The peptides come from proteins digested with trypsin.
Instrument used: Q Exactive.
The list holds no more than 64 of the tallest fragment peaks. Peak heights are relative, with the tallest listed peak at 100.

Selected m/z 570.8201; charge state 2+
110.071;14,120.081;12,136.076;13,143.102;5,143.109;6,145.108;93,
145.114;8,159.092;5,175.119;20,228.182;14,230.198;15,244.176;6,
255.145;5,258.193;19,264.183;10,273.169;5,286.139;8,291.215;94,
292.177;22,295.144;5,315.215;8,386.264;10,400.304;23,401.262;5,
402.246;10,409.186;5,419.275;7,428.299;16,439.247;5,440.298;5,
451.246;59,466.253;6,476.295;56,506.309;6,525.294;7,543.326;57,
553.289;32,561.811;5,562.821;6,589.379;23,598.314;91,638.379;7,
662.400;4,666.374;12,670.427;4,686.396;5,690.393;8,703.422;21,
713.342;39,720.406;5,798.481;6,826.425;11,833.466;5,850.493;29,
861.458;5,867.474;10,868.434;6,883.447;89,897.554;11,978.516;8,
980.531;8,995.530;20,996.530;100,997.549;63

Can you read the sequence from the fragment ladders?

A precursor at m/z 570.8201 with charge 2+ means a neutral mass of 1139.626 Da.

y series (read from the C-terminus; start 19.018, water plus a proton):
y1 291.215: +272.197 = K(+144.10)
y2 451.246: +160.031 = C(+57.02)
y3 598.314: +147.068 = F
y4 713.342: +115.028 = D
y5 826.425: +113.083 = L/I
y6 883.447: +57.022 = G
Interval from the last y ion to the full peptide (MH+): 257.19 = L/I with the terminal +144.10

The b ladder begins at 1.007 (a proton) and is read from the N-terminus:
b1 258.193: +257.186 = L/I with the terminal +144.10
b2 315.215: +57.022 = G
b3 428.299: +113.084 = L/I
b4 543.326: +115.027 = D
b5 690.393: +147.067 = F
From the end of the b ladder to the whole peptide (MH+, less water): 432.23 = a gap (could be C(+57.02) + K(+144.10), in either order)

The peptide matched here is (itraq4)-IGLDFC(cam)K(itraq4); its mass is calculated as 1139.625 Da. Caveat: nothing in these steps tells L from I.

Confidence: secure, 99%
Fragment matches: F immonium at 120.081; tag ion at 145.108; a1 at 230.198; b1 at 258.193; int(GLD) at 286.139; y1 at 291.215; b2 at 315.215; a3 at 400.304; b3 at 428.299; y2 at 451.246; b4 at 543.326; precursor-H2O(2+) at 561.811; y3 at 598.314; a5 at 662.400; b5 at 690.393; y4 at 713.342; y5 at 826.425; y6 at 883.447